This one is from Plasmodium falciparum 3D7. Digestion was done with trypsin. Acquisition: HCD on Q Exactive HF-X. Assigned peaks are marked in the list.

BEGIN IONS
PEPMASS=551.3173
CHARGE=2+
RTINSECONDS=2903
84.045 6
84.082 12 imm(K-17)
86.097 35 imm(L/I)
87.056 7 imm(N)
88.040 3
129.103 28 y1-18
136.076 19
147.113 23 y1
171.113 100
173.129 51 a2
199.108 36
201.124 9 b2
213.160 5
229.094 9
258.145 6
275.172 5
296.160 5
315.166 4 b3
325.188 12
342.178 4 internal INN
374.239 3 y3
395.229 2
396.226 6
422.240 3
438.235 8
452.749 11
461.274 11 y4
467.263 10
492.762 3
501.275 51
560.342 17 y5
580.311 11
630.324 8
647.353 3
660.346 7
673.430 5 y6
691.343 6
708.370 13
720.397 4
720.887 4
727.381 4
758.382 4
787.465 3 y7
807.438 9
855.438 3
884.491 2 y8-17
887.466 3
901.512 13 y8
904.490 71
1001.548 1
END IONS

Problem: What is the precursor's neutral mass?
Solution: (m/z − 1.00728) × 2 = 1100.620 Da.

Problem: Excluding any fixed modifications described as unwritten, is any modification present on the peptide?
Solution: No, none.

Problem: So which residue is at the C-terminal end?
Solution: Lysine, i.e. K.

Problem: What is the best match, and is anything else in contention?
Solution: SINNIVSNLK (99%)

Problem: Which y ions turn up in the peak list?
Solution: y1, y3, y4, y5, y6, y7 and y8.

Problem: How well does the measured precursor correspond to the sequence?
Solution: A theoretical m/z of 551.3168 puts the error at +1.0 ppm.

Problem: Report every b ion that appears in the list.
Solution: b2 and b3.

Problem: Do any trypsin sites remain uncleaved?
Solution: Missed cleavages: none.